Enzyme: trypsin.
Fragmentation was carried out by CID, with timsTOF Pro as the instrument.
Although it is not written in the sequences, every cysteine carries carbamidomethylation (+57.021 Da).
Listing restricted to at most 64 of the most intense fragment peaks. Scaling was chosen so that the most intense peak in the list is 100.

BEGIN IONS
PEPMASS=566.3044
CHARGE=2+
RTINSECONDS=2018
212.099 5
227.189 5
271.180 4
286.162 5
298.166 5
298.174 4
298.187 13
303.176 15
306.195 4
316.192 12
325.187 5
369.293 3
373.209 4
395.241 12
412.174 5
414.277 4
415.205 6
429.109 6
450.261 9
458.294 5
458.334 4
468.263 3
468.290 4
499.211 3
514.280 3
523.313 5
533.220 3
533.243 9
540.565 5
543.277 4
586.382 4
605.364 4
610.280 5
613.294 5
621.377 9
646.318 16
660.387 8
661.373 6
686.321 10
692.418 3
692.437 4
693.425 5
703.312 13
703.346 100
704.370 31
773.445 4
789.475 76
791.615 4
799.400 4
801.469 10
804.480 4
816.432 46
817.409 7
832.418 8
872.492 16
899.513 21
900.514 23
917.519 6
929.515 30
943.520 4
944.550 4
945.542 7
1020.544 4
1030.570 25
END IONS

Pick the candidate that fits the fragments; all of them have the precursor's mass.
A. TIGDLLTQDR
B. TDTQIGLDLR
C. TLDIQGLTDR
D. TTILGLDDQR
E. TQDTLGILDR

D
Matched b and y fragment ions: 2 for A, 1 for B, 1 for C, 7 for D and 1 for E.

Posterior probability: 0.99
What each peak is: [(298.174, "b3-H2O+"), (303.176, "y2+"), (316.192, "b3+"), (468.290, "b5-H2O+"), (533.243, "y4+"), (646.318, "y5+"), (686.321, "y6-NH3+"), (703.346, "y6+"), (799.400, "y7-NH3+"), (816.432, "y7+"), (929.515, "y8+"), (1030.570, "y9+")]